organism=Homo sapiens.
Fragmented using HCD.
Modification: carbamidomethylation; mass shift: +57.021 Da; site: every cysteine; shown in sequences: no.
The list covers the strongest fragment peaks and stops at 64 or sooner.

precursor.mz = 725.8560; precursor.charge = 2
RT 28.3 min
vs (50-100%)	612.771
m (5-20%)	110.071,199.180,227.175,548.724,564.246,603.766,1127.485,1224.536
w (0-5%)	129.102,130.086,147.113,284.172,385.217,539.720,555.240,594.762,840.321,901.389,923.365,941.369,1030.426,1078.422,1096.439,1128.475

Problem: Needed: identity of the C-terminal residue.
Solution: Lysine, written K.

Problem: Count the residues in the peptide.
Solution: Length: 12 residues.

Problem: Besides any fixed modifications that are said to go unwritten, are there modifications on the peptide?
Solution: No.

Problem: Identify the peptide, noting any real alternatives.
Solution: ILPPEEEEETHK (prob. 99%)

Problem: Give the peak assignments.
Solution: 110.071 imm. H | 129.102 y1-H2O | 130.086 y1-NH3 | 147.113 y1 | 199.180 a2 | 227.175 b2 | 284.172 y2 | 385.217 y3 | 555.240 y9-H2O^2+ | 564.246 y9^2+ | 603.766 y10-H2O^2+ | 612.771 y10^2+ | 901.389 y7 | 1030.426 y8 | 1127.485 y9 | 1224.536 y10

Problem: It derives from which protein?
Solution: Trem-like transcript 1 protein (TREML1, Q86YW5), residues 122 to 133.

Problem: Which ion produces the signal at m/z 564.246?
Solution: m/z 564.246 is labelled y9^2+, which refers to the last 9 residues (PEEEEETHK), charge 2+.

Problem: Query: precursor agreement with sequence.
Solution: Theoretical m/z 725.8566; mass error -0.9 ppm.

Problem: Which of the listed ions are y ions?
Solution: y1, y2, y3, y7, y8, y9 and y10.